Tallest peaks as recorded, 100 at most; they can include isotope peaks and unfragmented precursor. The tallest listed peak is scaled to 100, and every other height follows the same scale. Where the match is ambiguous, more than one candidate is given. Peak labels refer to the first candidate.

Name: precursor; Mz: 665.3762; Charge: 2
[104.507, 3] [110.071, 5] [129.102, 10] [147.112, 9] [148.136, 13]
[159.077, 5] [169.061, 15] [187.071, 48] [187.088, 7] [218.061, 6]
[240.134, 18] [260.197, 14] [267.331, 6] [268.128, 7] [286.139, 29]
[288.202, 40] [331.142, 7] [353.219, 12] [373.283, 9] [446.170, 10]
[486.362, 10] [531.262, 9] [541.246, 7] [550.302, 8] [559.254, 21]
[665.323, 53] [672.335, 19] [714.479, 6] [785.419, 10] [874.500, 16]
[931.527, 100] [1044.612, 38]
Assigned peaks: 147.11 y1 +K, 260.20 y2 +L, 373.28 y3 +I, 486.36 y4 +L, 714.48 y6 +LD, 874.50 y7 +C[Carbamidomethyl], 931.53 y8 +G, 1044.61 y9 +I, 187.07 b2 +EG, 286.14 b3 +V, 129.10 y1-H2O, 169.06 b2-H2O, 268.13 b3-H2O, 159.08 a2, 218.06 int. GC[Carbamidomethyl], 331.14 int. IGC[Carbamidomethyl], 446.17 int. GC[Carbamidomethyl]LD
Possible sequences:
#1 EGVIGC[Carbamidomethyl]LDLILK [firm, 99%]
Modified residues: carbamidomethylation on C6
Monoisotopic mass: 1328.7374 Da
Precursor mass error: +0.4 ppm
Bond coverage: 9 of 11
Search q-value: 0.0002
Observed mass: 1328.738 Da
Stretches of unproven order: E1-G2, L7-D8

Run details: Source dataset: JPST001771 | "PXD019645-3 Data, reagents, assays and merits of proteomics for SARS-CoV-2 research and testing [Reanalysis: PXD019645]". Experimental condition: material: cells. Digestion protease: trypsin. What were the spectra measured on? Orbitrap Fusion Lumos.